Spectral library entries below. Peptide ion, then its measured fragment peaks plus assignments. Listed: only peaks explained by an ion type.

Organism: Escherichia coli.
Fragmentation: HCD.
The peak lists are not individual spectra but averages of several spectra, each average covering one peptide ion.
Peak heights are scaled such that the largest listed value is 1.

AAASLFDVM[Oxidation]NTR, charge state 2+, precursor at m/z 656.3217
[115.085,0.22] "a2";[120.080,0.17] "Imm-F";[143.079,0.38] "b2";[175.117,0.18] "y1";[214.116,0.23] "b3";
[283.138,0.31] "b4-H2O";[301.148,0.23] "b4";[343.196,0.13] "int AASL";[396.217,0.19] "b5-H2O";[463.212,0.21] "int SLFD";
[572.306,0.24] "y5-CH4SO";[636.307,0.33] "y5";[637.320,0.21] "y5 isotope";[687.333,0.28] "y6-CH4SO";[751.334,0.60] "y6";
[834.401,0.82] "y7-CH4SO";[898.399,1.00] "y7";[947.484,0.27] "y8-CH4SO";[1011.481,0.26] "y8";[1034.513,0.26] "y9-CH4SO";
[1098.511,0.21] "y9"
Confidence in the match: 0.99